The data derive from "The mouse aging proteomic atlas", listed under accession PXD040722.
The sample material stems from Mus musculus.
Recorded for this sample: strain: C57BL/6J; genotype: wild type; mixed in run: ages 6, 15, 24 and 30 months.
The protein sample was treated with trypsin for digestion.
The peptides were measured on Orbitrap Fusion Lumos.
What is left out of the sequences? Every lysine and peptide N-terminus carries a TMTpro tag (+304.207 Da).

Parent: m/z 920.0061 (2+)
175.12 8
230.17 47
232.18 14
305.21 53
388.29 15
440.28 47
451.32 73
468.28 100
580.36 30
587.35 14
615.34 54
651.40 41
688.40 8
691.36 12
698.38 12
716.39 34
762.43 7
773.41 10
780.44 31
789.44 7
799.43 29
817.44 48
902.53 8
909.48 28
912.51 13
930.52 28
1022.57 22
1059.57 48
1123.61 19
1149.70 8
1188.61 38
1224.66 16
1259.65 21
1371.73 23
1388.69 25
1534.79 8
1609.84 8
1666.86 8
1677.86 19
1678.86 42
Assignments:
* 451.32 = y1
* 580.36 = y2
* 651.40 = y3
* 780.44 = y4
* 909.48 = y5
* 1022.57 = y6
* 1123.61 = y7
* 1224.66 = y8
* 1371.73 = y9
* 468.28 = b1
* 615.34 = b2
* 716.39 = b3
* 817.44 = b4
* 930.52 = b5
* 1059.57 = b6
* 1188.61 = b7
* 1259.65 = b8
* 1388.69 = b9
* 762.43 = y4-H2O
* 698.38 = b3-H2O
* 799.43 = b4-H2O
* 912.51 = b5-H2O
* 440.28 = a1
* 587.35 = a2
* 688.40 = a3
* 789.44 = a4
* 902.53 = a5
* 305.21 = cleaved tag
Best candidate: YFTTLEEAEK
Est. probability: 99%
Alternative assignments: none found
Calculated monoisotopic mass: 1837.9959 Da; Mass error: +1.0 ppm; Matched intensity: 81%; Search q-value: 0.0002; Observed mass: 1837.998 Da